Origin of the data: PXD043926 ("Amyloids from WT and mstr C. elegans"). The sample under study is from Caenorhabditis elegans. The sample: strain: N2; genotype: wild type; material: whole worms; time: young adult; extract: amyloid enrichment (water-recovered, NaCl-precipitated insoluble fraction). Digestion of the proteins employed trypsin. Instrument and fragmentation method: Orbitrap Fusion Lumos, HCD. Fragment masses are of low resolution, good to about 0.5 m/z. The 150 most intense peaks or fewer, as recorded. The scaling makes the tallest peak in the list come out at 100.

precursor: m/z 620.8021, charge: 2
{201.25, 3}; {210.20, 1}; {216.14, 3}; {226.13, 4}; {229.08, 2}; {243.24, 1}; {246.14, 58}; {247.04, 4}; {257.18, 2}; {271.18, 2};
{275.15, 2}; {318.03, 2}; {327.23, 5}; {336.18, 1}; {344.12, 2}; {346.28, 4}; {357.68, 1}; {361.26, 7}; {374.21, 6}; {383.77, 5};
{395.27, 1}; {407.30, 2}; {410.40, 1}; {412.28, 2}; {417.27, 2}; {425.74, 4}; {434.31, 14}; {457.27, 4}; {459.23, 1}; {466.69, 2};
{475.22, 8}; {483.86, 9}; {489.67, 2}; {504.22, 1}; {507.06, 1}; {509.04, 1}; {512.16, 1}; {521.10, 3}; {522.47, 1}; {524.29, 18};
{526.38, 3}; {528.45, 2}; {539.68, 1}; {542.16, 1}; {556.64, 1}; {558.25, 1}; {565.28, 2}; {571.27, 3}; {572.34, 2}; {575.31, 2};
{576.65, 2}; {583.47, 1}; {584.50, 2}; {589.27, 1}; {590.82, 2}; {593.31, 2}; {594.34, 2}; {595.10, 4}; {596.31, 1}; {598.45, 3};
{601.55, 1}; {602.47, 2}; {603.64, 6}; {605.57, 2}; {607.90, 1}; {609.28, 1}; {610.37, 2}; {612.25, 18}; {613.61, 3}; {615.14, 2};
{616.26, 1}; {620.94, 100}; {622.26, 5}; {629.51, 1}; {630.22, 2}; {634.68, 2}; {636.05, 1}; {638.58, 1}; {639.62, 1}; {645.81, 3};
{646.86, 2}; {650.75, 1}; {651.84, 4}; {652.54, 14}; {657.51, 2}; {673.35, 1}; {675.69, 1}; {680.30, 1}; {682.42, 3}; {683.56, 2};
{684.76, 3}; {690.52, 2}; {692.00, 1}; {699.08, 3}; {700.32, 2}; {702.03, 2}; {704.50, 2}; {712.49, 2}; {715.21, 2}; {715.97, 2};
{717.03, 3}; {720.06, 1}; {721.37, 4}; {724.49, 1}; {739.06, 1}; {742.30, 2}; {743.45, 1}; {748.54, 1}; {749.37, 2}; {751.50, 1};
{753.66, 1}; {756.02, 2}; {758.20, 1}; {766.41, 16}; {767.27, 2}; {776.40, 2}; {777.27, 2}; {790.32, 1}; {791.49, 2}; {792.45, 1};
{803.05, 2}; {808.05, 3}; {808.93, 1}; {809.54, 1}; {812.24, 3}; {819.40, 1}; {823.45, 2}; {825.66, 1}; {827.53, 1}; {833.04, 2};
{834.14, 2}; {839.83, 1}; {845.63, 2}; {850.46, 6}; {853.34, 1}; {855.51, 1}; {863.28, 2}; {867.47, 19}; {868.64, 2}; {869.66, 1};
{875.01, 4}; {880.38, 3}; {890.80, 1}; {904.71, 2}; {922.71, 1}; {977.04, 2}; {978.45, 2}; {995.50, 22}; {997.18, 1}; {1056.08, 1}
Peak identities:
* 246.14 = y2
* 361.26 = y3
* 524.29 = y4
* 652.54 = y5
* 766.41 = y6
* 867.47 = y7
* 434.31 = y7^2
* 483.86 = y8^2
* 275.15 = b2
* 374.21 = b3
* 475.22 = b4
* 589.27 = b5
* 880.38 = b7
* 995.50 = b8
* 850.46 = y7-NH3
* 457.27 = b4-H2O
* 571.27 = b5-H2O
* 978.45 = b8-NH3
* 612.25 = prec-H2O^2
* 767.27 = y6 M+1
* 868.64 = y7 M+1
Sequence: [Gln->pyro-Glu]-QYVTNKYDAR, probability 0.99
Modified residues: cyclisation to pyroglutamate on the N-terminus | Precursor error: +1.0 ppm | Intensity explained: 40% | Backbone bonds with an ion: 7 of 9 | Neutral mass: 1239.590 Da | Residues whose order the peaks leave open: Q1-Y2, A9-R10